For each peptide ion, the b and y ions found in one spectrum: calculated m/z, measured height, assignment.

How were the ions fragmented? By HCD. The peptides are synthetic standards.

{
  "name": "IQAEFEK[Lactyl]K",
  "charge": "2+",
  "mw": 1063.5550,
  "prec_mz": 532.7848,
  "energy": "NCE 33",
  "peakList": [[147.113, 68, "y1"], [242.150, 355, "b2"], [312.174, 15, "y4^2+"], [313.187, 63, "b3"], [347.229, 476, "y2"], [412.213, 7, "y6^2+"], [442.230, 8, "b4"], [476.243, 6, "y7^2+"], [476.271, 133, "y3"], [623.340, 282, "y4"], [718.341, 5, "b6"], [752.383, 178, "y5"], [823.420, 999, "y6"], [951.478, 135, "y7"]]
}

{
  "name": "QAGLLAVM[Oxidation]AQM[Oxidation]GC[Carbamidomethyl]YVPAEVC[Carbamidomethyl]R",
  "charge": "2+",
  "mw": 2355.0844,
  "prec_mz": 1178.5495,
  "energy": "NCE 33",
  "peakList": [[175.119, 999, "y1"], [200.103, 401, "b2"], [257.124, 277, "b3"], [370.208, 538, "b4"], [1050.491, 451, "y18^2+"]]
}

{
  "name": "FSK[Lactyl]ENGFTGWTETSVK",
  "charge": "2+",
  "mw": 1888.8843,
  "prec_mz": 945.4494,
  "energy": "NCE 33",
  "peakList": [[147.113, 535, "y1"], [235.108, 92, "b2"], [246.181, 80, "y2"], [333.213, 508, "y3"], [434.261, 382, "y4"], [435.224, 292, "b3"], [563.304, 286, "y5"], [564.266, 173, "b4"], [664.351, 503, "y6"], [850.430, 195, "y7"], [907.452, 747, "y8"], [1008.500, 999, "y9"], [1155.568, 381, "y10"], [1212.589, 644, "y11"], [1326.632, 735, "y12"], [1455.675, 495, "y13"]]
}

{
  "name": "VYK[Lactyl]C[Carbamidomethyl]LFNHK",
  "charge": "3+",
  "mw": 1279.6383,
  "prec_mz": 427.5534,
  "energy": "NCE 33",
  "peakList": [[147.113, 506, "y1"], [263.139, 123, "b2"], [284.172, 999, "y2"], [398.215, 791, "y3"], [409.703, 341, "y6^2+"], [463.255, 420, "b3"], [545.283, 900, "y4"], [658.367, 691, "y5"]]
}

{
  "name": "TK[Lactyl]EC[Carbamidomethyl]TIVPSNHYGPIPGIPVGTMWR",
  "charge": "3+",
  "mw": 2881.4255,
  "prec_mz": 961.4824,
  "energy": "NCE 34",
  "peakList": [[175.119, 214, "y1"], [302.171, 604, "b2"], [431.214, 448, "b3"], [650.308, 89, "y5"], [840.938, 54, "y15^2+"], [846.429, 844, "y7"], [904.444, 400, "b7"], [941.475, 50, "y17^2+"], [990.001, 252, "y18^2+"], [1016.535, 79, "y9"], [1019.009, 550, "b18^2+"], [1039.536, 100, "y19^2+"], [1113.587, 999, "y10"], [1323.724, 255, "y12"], [1380.746, 642, "y13"], [1543.809, 260, "y14"], [1978.996, 62, "y18"], [2037.011, 106, "b18"]]
}

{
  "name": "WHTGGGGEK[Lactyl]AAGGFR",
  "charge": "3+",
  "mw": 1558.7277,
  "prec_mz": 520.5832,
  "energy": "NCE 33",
  "peakList": [[175.119, 134, "y1"], [254.137, 18, "y5^2+"], [322.187, 20, "y2"], [324.146, 282, "b2"], [379.209, 93, "y3"], [389.714, 44, "y7^2+"], [425.193, 75, "b3"], [436.230, 682, "y4"], [482.215, 14, "b4"], [491.723, 105, "b9^2+"], [507.267, 999, "y5"], [527.241, 20, "b10^2+"], [539.236, 34, "b5"], [578.305, 931, "y6"], [596.258, 60, "b6"], [653.279, 95, "b7"], [778.421, 158, "y7"], [782.322, 304, "b8"], [907.463, 6, "y8"], [982.438, 92, "b9"], [1053.475, 32, "b10"], [1078.528, 6, "y11"]]
}

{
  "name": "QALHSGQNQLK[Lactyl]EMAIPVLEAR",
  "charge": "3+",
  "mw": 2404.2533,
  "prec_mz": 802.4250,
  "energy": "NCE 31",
  "peakList": [[175.119, 142, "y1"], [200.103, 66, "b2"], [246.156, 88, "y2"], [294.179, 94, "y5^2+"], [313.187, 31, "b3"], [342.706, 68, "y6^2+"], [375.199, 60, "y3"], [418.704, 53, "b8^2+"], [450.246, 87, "b4"], [482.733, 59, "b9^2+"], [488.283, 83, "y4"], [500.286, 21, "y9^2+"], [537.278, 13, "b5"], [539.275, 12, "b10^2+"], [564.808, 4, "y10^2+"], [594.299, 50, "b6"], [639.333, 115, "b11^2+"], [664.866, 6, "y11^2+"], [684.404, 999, "y6"], [703.855, 139, "b12^2+"], [721.408, 18, "y12^2+"], [722.358, 100, "b7"], [769.375, 46, "b13^2+"], [797.488, 162, "y7"], [804.894, 23, "b14^2+"], [836.401, 44, "b8"], [842.459, 2, "y14^2+"], [868.525, 327, "y8"], [959.496, 79, "b17^2+"], [964.460, 20, "b9"], [999.566, 146, "y9"], [1077.544, 185, "b10"], [1128.608, 186, "y10"], [1277.660, 36, "b11"], [1328.724, 77, "y11"], [1441.808, 17, "y12"], [1608.780, 5, "b14"]]
}

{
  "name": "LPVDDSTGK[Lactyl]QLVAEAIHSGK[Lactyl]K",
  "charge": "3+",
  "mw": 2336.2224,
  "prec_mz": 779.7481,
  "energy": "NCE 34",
  "peakList": [[147.113, 300, "y1"], [211.144, 206, "b2"], [314.674, 71, "y5^2+"], [347.229, 58, "y2"], [404.250, 74, "y3"], [491.282, 234, "y4"], [493.245, 231, "b9^2+"], [506.775, 121, "y9^2+"], [540.266, 60, "b5"], [557.275, 63, "b10^2+"], [613.817, 86, "b11^2+"], [628.341, 392, "y5"], [741.425, 135, "y6"], [812.462, 217, "y7"], [941.505, 276, "y8"], [985.484, 150, "b9"], [1012.542, 999, "y9"], [1111.611, 451, "y10"], [1113.542, 277, "b10"], [1224.695, 185, "y11"], [1226.626, 74, "b11"]]
}